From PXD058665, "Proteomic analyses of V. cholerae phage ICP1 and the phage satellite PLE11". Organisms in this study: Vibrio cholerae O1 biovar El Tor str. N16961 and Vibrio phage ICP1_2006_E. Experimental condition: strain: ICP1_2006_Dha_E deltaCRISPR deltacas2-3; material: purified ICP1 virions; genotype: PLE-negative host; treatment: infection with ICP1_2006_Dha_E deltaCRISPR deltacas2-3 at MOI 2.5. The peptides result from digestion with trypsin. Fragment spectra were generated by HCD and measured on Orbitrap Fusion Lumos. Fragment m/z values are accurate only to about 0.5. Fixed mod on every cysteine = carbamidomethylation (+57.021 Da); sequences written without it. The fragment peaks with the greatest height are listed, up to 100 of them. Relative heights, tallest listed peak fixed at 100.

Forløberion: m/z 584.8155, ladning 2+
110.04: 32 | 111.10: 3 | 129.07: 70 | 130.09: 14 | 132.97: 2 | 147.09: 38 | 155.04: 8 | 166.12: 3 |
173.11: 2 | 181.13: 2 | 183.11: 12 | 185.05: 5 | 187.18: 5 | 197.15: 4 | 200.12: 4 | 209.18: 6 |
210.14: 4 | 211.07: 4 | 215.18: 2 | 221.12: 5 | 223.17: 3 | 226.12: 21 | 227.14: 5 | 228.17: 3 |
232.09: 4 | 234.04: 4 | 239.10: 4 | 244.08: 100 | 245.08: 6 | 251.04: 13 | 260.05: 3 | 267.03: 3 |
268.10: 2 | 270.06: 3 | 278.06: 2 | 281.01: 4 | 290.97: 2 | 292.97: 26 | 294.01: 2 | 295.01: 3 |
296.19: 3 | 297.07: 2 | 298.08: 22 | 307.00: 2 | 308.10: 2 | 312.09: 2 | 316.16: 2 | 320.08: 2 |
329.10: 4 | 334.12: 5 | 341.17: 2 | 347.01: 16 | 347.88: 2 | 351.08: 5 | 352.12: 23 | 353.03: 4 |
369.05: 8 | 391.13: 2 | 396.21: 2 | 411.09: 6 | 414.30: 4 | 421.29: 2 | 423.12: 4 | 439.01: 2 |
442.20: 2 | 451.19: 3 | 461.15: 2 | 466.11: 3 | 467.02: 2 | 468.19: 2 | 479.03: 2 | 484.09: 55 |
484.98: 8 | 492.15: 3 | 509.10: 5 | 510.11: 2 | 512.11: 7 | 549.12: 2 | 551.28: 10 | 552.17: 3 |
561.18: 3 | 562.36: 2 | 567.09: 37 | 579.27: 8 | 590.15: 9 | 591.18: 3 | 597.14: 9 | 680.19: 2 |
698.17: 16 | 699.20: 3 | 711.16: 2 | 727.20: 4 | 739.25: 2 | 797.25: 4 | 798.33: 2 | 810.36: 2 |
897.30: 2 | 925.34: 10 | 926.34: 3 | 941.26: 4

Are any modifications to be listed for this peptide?
Nope.

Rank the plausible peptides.
KVTLHCADPK
P(correct): 0.99

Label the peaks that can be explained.
| m/z | ion |
|---|---|
| 147.09 | y1+ |
| 244.08 | y2+ |
| 590.15 | y5+ |
| 727.20 | y6+ |
| 329.10 | b3+ |
| 442.20 | b4+ |
| 579.27 | b5+ |
| 739.25 | b6+ |
| 810.36 | b7+ |
| 925.34 | b8+ |
| 129.07 | y1-H2O+ |
| 226.12 | y2-H2O+ |
| 312.09 | b3-NH3+ |
| 561.18 | b5-H2O+ |
| 200.12 | a2+ |
| 414.30 | a4+ |
| 551.28 | a5+ |
| 110.04 | Imm-H |
| 591.18 | y5+ 13C |
| 926.34 | b8+ 13C |

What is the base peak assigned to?
The signal at m/z 244.08 is annotated y2+: the last 2 residues (PK), charge 1+.